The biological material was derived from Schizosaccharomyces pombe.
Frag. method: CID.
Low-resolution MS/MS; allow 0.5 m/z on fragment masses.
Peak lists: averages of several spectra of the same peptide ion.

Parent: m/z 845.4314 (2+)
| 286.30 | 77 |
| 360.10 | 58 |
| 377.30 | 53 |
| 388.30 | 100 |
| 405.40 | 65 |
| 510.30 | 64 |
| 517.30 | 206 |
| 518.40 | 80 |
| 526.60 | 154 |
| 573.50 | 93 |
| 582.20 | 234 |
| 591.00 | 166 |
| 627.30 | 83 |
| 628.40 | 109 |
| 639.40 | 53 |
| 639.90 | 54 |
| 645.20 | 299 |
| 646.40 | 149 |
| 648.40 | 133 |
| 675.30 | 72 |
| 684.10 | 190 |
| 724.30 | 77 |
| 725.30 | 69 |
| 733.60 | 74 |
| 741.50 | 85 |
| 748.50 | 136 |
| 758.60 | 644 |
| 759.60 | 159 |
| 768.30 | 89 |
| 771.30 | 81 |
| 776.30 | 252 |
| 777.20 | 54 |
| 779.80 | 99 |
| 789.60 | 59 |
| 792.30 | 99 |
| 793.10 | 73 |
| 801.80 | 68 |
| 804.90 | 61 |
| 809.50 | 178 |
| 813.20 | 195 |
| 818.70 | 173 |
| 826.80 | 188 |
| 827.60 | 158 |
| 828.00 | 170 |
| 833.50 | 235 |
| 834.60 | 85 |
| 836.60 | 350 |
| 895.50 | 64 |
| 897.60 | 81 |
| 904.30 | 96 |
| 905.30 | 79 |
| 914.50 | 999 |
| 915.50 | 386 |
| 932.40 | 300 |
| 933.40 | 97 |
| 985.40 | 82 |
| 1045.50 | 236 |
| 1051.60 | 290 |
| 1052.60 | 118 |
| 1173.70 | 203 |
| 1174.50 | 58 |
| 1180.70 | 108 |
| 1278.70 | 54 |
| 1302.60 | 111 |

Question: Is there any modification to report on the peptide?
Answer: Yes, this peptide carries cyclisation to pyroglutamate on E1.

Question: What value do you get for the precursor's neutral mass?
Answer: The calculation (m/z − 1.00728) × 2 returns 1688.848 Da.

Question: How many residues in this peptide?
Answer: Residue count: 15.

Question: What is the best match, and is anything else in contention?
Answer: E(pyro)LVADEHGVLQEVNR
Probability correct: 0.99

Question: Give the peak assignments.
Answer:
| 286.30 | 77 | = none
| 360.10 | 58 | = none
| 377.30 | 53 | = b4-H2O
| 388.30 | 100 | = y3
| 405.40 | 65 | = none
| 510.30 | 64 | = b5
| 517.30 | 206 | = y4
| 518.40 | 80 | = y4 isotope
| 526.60 | 154 | = y9++
| 573.50 | 93 | = none
| 582.20 | 234 | = none
| 591.00 | 166 | = y10++
| 627.30 | 83 | = y5-H2O
| 628.40 | 109 | = y5-NH3
| 639.40 | 53 | = b6
| 639.90 | 54 | = none
| 645.20 | 299 | = y5
| 646.40 | 149 | = none
| 648.40 | 133 | = y11++
| 675.30 | 72 | = none
| 684.10 | 190 | = y12++
| 724.30 | 77 | = none
| 725.30 | 69 | = none
| 733.60 | 74 | = y13++
| 741.50 | 85 | = none
| 748.50 | 136 | = none
| 758.60 | 644 | = y6 or b14++
| 759.60 | 159 | = none
| 768.30 | 89 | = none
| 771.30 | 81 | = none
| 776.30 | 252 | = b7
| 777.20 | 54 | = b7 isotope
| 779.80 | 99 | = none
| 789.60 | 59 | = none
| 792.30 | 99 | = none
| 793.10 | 73 | = none
| 801.80 | 68 | = none
| 804.90 | 61 | = none
| 809.50 | 178 | = none
| 813.20 | 195 | = none
| 818.70 | 173 | = none
| 826.80 | 188 | = none
| 827.60 | 158 | = none
| 828.00 | 170 | = none
| 833.50 | 235 | = b8
| 834.60 | 85 | = b8 isotope
| 836.60 | 350 | = precursor-H2O++
| 895.50 | 64 | = none
| 897.60 | 81 | = none
| 904.30 | 96 | = none
| 905.30 | 79 | = none
| 914.50 | 999 | = y8
| 915.50 | 386 | = y8 isotope
| 932.40 | 300 | = b9
| 933.40 | 97 | = b9 isotope
| 985.40 | 82 | = none
| 1045.50 | 236 | = b10
| 1051.60 | 290 | = y9
| 1052.60 | 118 | = y9 isotope
| 1173.70 | 203 | = b11
| 1174.50 | 58 | = b11 isotope
| 1180.70 | 108 | = y10
| 1278.70 | 54 | = y11-NH3
| 1302.60 | 111 | = b12

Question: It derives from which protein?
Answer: Acetyl-CoA carboxylase (cut6, P78820), residues 1582 to 1596.

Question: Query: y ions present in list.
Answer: y3, y4, y5, y8, y9, y10, y11, y12 and y13.

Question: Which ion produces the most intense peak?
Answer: The ion y8 gives the peak at m/z 914.50; it corresponds to the last 8 residues (GVLQEVNR), charge 1+.